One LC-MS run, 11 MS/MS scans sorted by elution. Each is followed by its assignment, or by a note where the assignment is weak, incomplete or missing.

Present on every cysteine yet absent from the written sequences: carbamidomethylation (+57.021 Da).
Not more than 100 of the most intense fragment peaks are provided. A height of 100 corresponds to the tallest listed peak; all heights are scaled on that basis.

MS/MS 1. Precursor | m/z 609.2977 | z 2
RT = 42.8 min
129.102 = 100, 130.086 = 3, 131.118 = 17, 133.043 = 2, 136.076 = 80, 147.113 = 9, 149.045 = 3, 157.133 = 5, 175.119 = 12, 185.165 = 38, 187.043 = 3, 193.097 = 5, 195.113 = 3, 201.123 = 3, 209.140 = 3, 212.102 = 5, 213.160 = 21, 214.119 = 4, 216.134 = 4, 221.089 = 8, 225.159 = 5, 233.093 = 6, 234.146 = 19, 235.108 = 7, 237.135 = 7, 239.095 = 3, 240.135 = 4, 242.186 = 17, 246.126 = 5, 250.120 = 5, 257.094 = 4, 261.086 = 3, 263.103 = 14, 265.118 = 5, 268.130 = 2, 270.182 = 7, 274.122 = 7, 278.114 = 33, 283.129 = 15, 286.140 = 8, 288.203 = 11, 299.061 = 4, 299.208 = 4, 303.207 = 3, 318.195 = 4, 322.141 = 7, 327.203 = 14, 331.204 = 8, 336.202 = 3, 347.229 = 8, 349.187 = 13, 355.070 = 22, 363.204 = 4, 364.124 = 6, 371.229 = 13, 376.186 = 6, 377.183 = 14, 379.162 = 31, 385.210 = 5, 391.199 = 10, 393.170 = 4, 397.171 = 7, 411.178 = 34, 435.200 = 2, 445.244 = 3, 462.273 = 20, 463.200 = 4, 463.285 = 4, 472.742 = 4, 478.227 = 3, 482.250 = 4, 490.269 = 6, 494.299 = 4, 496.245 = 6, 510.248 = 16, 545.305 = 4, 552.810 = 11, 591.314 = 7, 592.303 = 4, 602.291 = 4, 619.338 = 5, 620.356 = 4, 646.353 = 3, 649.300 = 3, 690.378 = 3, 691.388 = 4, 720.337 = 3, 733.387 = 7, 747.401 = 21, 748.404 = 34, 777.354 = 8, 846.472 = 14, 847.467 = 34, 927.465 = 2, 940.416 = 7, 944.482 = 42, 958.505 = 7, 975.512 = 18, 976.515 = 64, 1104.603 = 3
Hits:
* LCPNSTGAEIR - likely, 70%
* another sequence or form - unlikely, 30%
Fragment assignments: 133.043 imm(C(cam)), 175.119 y1, 246.126 a2, 274.122 b2, 288.203 y2, 472.742 y9^2, 545.305 y5, 646.353 y6, 733.387 y7, 944.482 y9
Another precursor seems to contribute: LKEVGATTELR (2+, m/z 608.85): 242.186 b2, 371.229 b3, 619.338 y5, 690.378 y6, 747.401 y7, 846.472 y8, 975.512 y9

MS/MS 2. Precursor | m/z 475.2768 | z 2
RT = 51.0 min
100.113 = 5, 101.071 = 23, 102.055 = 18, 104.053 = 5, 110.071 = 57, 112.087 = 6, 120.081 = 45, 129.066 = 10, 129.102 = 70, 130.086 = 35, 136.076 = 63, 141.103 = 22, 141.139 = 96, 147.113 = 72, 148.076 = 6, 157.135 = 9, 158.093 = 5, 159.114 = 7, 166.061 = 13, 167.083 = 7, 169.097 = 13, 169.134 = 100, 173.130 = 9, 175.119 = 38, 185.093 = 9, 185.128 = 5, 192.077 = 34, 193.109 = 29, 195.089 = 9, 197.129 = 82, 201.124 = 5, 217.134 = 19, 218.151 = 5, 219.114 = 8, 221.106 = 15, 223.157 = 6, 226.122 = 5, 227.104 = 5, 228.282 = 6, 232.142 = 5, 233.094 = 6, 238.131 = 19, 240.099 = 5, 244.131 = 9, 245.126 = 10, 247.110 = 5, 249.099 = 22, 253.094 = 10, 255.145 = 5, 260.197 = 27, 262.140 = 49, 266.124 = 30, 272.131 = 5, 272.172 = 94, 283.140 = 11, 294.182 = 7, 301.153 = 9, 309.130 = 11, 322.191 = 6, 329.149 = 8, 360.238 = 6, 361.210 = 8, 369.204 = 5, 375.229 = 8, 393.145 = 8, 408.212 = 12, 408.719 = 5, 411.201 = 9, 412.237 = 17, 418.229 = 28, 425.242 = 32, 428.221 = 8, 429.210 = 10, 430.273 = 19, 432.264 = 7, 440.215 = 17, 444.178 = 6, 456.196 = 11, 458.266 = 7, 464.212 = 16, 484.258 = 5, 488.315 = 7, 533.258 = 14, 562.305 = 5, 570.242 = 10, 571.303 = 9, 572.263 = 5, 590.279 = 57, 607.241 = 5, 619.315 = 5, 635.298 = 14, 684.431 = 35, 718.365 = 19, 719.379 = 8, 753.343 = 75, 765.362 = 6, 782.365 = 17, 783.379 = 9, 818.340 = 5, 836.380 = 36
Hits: unassigned

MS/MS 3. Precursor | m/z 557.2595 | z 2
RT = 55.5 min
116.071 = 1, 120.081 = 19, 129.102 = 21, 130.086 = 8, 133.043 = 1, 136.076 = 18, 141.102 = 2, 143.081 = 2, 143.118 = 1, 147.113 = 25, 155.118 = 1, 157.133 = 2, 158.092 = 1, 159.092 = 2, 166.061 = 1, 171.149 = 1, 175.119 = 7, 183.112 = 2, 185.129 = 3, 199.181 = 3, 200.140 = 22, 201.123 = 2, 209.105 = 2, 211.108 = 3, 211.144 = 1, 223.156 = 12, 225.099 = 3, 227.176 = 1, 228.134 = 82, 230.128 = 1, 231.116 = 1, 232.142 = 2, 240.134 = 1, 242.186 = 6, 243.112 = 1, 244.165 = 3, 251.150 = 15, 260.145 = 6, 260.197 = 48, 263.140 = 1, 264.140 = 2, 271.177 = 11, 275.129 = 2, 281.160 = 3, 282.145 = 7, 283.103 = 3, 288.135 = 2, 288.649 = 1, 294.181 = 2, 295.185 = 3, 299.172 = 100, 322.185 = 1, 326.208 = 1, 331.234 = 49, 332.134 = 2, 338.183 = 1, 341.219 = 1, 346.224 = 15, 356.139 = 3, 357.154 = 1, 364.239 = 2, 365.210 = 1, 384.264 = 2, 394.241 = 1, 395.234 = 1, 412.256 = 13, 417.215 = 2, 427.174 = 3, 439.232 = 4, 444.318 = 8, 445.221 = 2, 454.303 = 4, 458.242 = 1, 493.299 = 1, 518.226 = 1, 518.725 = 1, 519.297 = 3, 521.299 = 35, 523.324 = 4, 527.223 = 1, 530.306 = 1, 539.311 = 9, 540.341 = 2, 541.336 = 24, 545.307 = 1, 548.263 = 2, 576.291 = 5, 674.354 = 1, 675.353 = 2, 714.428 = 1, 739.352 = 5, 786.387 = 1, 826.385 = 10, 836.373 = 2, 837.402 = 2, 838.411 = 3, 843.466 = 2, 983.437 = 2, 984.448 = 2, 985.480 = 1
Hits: none found

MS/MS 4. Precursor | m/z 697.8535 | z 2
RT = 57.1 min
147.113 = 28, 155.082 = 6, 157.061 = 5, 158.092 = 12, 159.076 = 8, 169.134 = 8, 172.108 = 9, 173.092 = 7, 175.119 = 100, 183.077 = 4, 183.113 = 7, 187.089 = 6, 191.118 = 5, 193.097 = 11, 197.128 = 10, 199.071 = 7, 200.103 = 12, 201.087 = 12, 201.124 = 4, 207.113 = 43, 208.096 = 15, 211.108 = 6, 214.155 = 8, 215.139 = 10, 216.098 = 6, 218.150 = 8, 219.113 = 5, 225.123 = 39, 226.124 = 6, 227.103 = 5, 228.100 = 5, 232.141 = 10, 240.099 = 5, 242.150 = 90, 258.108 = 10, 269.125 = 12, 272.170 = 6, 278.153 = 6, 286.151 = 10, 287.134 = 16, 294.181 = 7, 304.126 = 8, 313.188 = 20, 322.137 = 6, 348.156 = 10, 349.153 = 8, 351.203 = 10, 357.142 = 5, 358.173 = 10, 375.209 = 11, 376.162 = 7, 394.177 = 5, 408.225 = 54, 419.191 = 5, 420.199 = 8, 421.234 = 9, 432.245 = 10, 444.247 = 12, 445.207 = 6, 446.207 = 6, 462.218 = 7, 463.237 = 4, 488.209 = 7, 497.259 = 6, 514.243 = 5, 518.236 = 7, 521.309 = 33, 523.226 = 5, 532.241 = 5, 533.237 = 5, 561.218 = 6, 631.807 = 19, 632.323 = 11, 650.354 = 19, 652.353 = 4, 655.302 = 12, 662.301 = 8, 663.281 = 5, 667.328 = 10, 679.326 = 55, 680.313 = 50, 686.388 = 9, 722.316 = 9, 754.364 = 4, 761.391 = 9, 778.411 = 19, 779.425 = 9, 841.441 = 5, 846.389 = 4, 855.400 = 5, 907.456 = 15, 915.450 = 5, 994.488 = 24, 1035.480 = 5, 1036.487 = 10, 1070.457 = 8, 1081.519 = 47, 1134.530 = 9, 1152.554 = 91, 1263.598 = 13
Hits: unassigned
A peptide near this m/z would explain some peaks: IQASSEQEIGGFK (2+, m/z 697.35): 147.113 y1, 242.150 b2, 294.181 y2, 313.188 b3, 351.203 y3, 408.225 y4, 521.309 y5, 650.354 y6, 778.411 y7, 907.456 y8, 994.488 y9, 1081.519 y10, 1152.554 y11

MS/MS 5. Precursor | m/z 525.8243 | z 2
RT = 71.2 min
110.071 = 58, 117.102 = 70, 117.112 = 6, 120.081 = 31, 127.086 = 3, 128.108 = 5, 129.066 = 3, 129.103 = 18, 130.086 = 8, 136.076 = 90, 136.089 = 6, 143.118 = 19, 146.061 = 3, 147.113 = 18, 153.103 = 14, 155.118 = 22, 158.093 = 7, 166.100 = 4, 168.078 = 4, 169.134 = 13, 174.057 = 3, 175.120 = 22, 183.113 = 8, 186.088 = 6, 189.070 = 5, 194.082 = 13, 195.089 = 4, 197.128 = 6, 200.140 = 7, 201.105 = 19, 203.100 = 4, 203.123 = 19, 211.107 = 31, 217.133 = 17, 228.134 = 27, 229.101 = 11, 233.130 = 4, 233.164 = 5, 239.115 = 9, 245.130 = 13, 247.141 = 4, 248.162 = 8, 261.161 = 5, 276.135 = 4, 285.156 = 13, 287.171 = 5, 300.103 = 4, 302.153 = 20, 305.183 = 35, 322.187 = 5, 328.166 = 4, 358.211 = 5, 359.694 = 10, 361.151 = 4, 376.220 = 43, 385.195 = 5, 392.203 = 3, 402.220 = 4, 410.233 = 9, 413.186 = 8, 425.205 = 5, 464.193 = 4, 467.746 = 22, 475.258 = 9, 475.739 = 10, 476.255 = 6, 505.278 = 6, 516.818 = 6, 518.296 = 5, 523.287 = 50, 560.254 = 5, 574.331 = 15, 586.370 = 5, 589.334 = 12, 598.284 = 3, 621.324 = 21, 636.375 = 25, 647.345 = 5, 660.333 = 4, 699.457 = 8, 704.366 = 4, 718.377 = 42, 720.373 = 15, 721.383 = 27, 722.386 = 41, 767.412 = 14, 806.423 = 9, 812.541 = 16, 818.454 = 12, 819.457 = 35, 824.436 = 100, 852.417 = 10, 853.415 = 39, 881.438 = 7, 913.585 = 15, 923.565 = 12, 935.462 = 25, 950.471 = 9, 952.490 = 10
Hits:
* HTLLQIVAR - possible, 60%
* another sequence or form - possible, 40%
Fragment assignments: 110.071 imm(H), 158.093 y1-NH3, 175.120 y1, 239.115 b2, 516.818 precursor-H2O^2, 586.370 y5, 699.457 y6, 812.541 y7, 913.585 y8
Another precursor seems to contribute: VQGMLFAGTK (2+, m/z 526.28): 147.113 y1, 228.134 b2, 248.162 y2, 285.156 b3, 305.183 y3, 376.220 y4, 523.287 y5, 636.375 y6, 767.412 y7, 824.436 y8

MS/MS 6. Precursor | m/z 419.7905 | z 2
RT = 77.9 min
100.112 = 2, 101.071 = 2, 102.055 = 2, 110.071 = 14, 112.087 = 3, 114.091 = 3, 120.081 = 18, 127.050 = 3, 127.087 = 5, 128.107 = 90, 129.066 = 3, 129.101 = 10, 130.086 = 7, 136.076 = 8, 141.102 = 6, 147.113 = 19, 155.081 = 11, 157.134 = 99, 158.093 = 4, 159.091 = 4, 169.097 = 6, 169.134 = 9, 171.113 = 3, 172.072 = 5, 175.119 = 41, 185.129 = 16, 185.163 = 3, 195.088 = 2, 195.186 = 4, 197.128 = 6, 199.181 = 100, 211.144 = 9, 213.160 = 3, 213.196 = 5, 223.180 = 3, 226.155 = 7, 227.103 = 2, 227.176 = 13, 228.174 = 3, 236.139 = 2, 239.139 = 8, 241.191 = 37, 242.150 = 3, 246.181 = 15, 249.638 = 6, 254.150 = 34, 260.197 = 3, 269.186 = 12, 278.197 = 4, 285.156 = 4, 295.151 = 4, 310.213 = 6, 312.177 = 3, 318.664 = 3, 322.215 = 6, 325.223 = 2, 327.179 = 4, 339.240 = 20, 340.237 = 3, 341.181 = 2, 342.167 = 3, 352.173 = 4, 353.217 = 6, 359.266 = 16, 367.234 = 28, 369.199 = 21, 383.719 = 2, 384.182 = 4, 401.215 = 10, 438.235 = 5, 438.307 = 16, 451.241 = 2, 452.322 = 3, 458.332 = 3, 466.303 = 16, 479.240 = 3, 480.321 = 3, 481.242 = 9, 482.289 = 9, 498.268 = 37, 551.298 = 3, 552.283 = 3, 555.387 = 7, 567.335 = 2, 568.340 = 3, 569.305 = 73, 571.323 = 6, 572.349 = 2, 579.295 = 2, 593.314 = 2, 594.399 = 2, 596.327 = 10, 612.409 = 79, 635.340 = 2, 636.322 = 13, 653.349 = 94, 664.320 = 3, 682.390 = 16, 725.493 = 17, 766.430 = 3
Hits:
* LIGPVLVK - confident, 98%
Organism: Bombyx mori
Fragment assignments: 130.086 y1-NH3, 147.113 y1, 199.181 a2, 227.176 b2, 246.181 y2, 254.150 GPV internal, 278.197 y5^2, 310.213 PVL internal, 359.266 y3, 367.234 IGPV internal, 452.322 a5, 458.332 y4, 480.321 b5, 555.387 y5, 612.409 y6, 725.493 y7

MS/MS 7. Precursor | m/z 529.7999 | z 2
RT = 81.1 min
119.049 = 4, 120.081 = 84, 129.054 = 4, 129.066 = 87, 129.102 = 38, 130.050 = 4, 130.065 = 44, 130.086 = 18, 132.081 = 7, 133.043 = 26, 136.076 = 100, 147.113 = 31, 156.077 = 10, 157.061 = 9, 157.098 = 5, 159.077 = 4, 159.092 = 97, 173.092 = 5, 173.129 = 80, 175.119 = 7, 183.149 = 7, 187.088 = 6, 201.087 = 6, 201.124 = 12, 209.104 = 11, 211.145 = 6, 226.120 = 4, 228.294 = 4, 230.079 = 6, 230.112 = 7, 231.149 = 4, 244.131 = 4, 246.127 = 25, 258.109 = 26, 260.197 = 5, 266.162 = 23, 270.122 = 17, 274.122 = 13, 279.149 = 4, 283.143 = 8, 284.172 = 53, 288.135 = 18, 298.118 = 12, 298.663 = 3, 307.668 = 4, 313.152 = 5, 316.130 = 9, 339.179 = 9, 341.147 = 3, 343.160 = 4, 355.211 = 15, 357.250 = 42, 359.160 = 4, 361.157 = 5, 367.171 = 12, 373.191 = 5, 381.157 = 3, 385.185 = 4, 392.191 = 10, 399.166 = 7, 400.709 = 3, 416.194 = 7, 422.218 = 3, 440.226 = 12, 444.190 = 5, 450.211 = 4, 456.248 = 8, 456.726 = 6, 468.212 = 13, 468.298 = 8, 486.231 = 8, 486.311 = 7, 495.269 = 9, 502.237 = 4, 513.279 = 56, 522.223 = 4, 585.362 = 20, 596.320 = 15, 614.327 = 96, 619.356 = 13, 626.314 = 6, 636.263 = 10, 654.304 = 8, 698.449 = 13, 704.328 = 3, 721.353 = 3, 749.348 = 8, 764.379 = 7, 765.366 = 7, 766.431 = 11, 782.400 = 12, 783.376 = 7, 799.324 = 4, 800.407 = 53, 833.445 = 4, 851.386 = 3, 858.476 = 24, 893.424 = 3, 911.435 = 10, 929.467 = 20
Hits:
* SLCIVEPLK - likely, 75%
* another sequence or form - unlikely, 25%
Fragment assignments: 129.102 y1-H2O, 130.086 y1-NH3, 133.043 imm(C(cam)), 147.113 y1, 173.129 a2, 201.124 b2, 260.197 y2, 357.250 y3, 361.157 b3, 585.362 y5, 698.449 y6, 858.476 y7

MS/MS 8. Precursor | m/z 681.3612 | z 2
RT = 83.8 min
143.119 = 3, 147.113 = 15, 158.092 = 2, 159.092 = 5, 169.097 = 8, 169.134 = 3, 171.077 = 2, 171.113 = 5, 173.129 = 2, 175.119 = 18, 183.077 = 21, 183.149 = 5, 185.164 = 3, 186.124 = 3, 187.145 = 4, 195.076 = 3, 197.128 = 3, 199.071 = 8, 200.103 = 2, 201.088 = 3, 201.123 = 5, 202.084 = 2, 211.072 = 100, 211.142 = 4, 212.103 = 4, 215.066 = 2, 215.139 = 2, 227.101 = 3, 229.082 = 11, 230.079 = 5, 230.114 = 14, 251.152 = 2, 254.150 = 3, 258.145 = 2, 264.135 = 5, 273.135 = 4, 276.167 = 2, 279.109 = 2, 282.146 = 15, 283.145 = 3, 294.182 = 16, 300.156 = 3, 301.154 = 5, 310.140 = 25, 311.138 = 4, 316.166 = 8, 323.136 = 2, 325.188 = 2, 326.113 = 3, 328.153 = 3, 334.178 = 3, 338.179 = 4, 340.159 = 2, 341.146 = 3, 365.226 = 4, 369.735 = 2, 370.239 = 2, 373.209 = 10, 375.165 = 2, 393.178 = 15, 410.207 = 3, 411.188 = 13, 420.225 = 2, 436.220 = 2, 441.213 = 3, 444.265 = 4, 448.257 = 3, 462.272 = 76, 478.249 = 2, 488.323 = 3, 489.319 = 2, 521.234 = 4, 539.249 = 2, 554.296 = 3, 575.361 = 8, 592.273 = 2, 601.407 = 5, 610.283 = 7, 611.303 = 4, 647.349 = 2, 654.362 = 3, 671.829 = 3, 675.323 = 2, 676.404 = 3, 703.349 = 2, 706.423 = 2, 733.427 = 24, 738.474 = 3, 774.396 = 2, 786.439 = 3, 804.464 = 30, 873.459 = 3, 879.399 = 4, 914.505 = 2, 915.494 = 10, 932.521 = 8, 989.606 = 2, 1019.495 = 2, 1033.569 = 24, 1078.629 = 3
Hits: no reliable match

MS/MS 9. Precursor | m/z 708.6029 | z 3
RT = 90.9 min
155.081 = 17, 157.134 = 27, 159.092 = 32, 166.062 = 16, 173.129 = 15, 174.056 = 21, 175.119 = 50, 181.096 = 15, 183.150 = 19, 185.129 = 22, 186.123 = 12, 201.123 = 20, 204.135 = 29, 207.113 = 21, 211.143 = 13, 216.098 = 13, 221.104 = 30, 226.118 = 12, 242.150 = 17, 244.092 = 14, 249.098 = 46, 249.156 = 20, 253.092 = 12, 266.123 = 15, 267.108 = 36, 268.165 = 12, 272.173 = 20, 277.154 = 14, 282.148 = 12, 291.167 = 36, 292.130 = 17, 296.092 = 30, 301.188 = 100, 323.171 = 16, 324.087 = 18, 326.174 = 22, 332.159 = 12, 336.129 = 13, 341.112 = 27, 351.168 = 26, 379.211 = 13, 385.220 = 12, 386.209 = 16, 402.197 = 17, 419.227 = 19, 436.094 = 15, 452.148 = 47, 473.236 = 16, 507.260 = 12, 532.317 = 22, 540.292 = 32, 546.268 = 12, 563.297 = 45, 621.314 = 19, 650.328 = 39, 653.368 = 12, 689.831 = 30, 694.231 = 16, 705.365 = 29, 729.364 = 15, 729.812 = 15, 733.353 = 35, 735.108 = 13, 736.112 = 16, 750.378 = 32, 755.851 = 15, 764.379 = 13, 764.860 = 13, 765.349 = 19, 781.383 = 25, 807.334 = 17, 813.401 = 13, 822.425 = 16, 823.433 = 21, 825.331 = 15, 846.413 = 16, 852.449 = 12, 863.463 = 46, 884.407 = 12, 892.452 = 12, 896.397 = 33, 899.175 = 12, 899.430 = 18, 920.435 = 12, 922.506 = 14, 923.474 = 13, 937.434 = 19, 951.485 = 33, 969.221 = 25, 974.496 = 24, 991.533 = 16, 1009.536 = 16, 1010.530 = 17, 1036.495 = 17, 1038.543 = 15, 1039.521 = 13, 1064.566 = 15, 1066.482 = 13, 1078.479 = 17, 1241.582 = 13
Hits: no reliable match

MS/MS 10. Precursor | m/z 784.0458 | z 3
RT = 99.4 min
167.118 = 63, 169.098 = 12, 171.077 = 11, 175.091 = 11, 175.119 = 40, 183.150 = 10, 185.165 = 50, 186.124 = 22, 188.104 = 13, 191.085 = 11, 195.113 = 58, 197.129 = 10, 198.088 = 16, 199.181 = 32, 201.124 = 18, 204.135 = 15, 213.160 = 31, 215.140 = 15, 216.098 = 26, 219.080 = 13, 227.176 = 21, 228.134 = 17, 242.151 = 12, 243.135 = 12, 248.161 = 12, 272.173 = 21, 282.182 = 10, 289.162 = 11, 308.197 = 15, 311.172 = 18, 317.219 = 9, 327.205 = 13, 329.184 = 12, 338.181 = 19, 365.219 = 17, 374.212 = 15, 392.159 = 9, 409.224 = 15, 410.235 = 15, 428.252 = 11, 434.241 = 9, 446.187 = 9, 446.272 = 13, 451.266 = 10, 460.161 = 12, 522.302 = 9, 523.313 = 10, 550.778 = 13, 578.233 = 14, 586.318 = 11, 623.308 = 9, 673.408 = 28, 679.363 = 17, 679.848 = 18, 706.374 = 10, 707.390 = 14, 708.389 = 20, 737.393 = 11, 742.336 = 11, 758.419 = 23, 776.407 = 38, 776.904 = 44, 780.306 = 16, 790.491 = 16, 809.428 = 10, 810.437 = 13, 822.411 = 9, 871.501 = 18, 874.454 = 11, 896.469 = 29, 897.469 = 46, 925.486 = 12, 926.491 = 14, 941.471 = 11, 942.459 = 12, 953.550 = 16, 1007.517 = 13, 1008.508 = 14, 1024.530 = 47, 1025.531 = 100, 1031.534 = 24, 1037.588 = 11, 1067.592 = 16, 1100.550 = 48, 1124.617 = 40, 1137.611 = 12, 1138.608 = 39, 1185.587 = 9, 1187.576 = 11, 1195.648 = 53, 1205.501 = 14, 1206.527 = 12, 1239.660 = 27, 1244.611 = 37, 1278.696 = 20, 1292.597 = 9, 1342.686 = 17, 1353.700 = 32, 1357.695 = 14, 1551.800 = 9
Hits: not identified
A peptide near this m/z would explain some peaks: VLNTLQSTWLAYR (2+, m/z 782.93): 175.119 y1, 213.160 b2, 327.205 b3, 338.181 y2, 428.252 b4, 522.302 y4, 809.428 y6, 896.469 y7, 1137.611 y9

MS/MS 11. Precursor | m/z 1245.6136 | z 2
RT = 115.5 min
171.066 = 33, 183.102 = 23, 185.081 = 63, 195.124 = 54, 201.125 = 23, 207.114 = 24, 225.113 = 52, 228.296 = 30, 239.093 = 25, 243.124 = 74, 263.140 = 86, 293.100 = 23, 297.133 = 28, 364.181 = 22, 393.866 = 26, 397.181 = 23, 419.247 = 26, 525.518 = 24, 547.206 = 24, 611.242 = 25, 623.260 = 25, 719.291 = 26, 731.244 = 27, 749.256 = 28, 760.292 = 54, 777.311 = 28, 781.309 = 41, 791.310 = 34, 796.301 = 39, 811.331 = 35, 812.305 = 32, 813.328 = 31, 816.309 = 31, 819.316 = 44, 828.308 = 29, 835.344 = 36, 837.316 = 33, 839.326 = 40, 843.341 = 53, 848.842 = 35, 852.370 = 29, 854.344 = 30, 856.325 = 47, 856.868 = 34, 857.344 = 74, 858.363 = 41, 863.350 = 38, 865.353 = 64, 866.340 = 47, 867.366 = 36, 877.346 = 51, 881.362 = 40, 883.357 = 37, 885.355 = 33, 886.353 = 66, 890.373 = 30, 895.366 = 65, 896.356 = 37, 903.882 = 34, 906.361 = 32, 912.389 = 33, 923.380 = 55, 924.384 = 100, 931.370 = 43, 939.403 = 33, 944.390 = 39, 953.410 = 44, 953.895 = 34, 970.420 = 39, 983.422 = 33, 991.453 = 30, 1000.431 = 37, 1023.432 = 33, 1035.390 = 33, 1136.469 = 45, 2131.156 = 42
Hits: no reliable match

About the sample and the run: In terms of species, the sample is from Bombyx mori. Developmental time course of the silkworm Bombyx mori covering egg, larval, pupal and adult stages, profiled by paired proteomics and 3' RNA-seq from the same whole-animal samples. Five pooled replicates per timepoint were measured by label-free single-shot proteomics to characterise stage-specific protein dynamics and compare them with transcripts and with Drosophila melanogaster. The digesting enzyme was trypsin. The instrument was Orbitrap Exploris 480, and the fragmentation method was HCD.